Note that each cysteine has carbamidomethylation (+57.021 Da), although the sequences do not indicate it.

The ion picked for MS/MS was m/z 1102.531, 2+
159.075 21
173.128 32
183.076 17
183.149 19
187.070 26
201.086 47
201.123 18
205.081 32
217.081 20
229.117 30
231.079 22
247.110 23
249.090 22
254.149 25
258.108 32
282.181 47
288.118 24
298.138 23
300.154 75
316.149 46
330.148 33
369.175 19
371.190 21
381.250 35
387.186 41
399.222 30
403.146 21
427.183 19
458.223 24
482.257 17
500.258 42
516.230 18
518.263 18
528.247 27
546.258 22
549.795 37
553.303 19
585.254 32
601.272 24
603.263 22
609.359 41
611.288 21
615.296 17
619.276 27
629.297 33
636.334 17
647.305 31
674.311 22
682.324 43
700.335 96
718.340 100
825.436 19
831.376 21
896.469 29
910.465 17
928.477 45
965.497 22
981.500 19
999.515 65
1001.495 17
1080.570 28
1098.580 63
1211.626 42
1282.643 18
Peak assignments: 159.075 [internal-AS], 173.128 [internal-SL-CO], 183.076 [b2-H2O], 187.070 [y2-H2O], 201.086 [b2], 201.123 [internal-SL], 205.081 [y2], 217.081 [internal-SE], 229.117 [internal-LD], 231.079 [internal-M(ox)T-H2O], 247.110 [internal-VM(ox)], 249.090 [internal-M(ox)T], 258.108 [y3-H2O], 282.181 [internal-API], 288.118 [internal-SEA], 298.138 [internal-LDS-H2O], 300.154 [b3], 316.149 [internal-LDS], 371.190 [internal-LDAA], 381.250 [internal-PIAV], 387.186 [internal-ASLD], 399.222 [b4], 403.146 [internal-DSEA], 482.257 [b5-CH4SO], 518.263 [a5], 528.247 [b5-H2O], 546.258 [b5], 609.359 [internal-PIAVLD], 629.297 [b6-H2O], 647.305 [b6], 700.335 [b7-H2O], 718.340 [b7], 910.465 [b9-H2O], 928.477 [b9], 981.500 [b10-H2O], 999.515 [b10], 1080.570 [b11-H2O], 1098.580 [b11]
Proposed sequence: EAVVM(ox)TAPIAVLDSEASLDAAD
Assignment confidence: very likely
Competing matches: none found
PTMs: oxidation on M5
Elemental formula: C93H154N22O37S
Calculated mass: 2203.0566 Da
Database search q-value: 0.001

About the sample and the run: The biological material was derived from Methanococcus maripaludis. Recorded for this sample: material: Strep-Tactin affinity-purified protein complexes. Cleaved with trypsin. Tandem mass spectra were obtained on Orbitrap Fusion Lumos.